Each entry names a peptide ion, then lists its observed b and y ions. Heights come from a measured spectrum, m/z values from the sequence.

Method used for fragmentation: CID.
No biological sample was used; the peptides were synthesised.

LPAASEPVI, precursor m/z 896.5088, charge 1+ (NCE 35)
282.181/2 (b3)
328.223/14 (y3)
353.218/8 (b4)
440.250/4 (b5)
457.266/24 (y4)
544.298/3 (y5)
569.293/78 (b6)
615.335/5 (y6)
666.346/8 (b7)
686.372/3 (y7)
765.414/100 (b8)
783.425/27 (y8)

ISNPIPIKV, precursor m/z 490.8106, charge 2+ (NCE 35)
201.123/19 (b2)
228.663/2 (y4 2+)
246.181/26 (y2)
315.166/15 (b3)
333.731/3 (y6 2+)
359.265/2 (y3)
390.753/54 (y7 2+)
412.219/6 (b4)
432.271/3 (b8 2+)
434.269/4 (y8 2+)
456.318/84 (y4)
525.303/42 (b5)
569.402/4 (y5)
622.356/1 (b6)
666.455/100 (y6)
735.440/32 (b7)
780.498/56 (y7)
863.535/7 (b8)
867.530/16 (y8)

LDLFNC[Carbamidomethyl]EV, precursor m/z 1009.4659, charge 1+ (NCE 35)
342.202/3 (b3)
407.159/12 (y3)
489.271/3 (b4)
521.202/26 (y4)
603.314/45 (b5)
668.271/21 (y5)
763.344/46 (b6)
781.355/41 (y6)
892.387/100 (b7)
896.382/2 (y7)

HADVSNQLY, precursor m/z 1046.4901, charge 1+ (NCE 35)
324.130/2 (b3)
423.199/10 (b4)
510.231/5 (b5)
624.274/11 (b6)
723.367/2 (y6)
752.332/33 (b7)
838.394/2 (y7)
865.416/100 (b8)
909.431/2 (y8)